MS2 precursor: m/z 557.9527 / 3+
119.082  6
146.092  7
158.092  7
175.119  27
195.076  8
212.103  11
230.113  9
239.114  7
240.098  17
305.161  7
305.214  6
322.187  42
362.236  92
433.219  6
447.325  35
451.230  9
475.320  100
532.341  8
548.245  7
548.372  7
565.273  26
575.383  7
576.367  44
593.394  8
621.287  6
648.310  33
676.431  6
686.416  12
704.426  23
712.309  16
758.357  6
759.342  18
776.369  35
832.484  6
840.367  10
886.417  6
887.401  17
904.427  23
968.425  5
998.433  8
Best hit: (+304.21)-GITQQQM(+15.99)NEFR (confidence 99%)
Molecular formula: C64[13C]7H115N19[15N]2O23S | Monoisotopic mass: 1670.8371 Da | Precursor error: -0.5 ppm | Bond coverage: 10 of 10 | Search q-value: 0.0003 | From protein: Alpha-actinin-2 (LOC103049266, A0A9F2WJN7) | Precursor neutral mass: 1670.836 Da | Residues whose order the peaks leave open: none
Identified fragments:
175.119  y1
322.187  y2
451.230  y3
565.273  y4
712.309  y5
840.367  y6
968.425  y7
362.236  b1
475.320  b2
576.367  b3
704.426  b4
832.484  b5
158.092  y1-NH3
305.161  y2-NH3
433.219  y3-H2O
548.245  y4-NH3
648.310  y5-CH4SO
776.369  y6-CH4SO
904.427  y7-CH4SO
686.416  b4-H2O
447.325  a2
548.372  a3
676.431  a4
212.103  int(TQ-H2O)
230.113  int(TQ)
305.214  whole tag

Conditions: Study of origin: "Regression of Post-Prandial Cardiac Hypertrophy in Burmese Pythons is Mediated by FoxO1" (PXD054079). The sample was sourced from Python bivittatus. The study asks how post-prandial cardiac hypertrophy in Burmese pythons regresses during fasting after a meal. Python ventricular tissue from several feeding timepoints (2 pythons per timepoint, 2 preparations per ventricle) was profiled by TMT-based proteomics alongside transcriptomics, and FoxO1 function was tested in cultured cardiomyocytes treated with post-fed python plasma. Recorded for this sample: material: heart ventricle tissue; mixed: pooled feeding timepoints (TMT multiplex). Cleaved with trypsin. Instrument | Q Exactive HF-X. These are deconvoluted peaks, so an ion of higher charge, the precursor included, can appear at its 1+ m/z.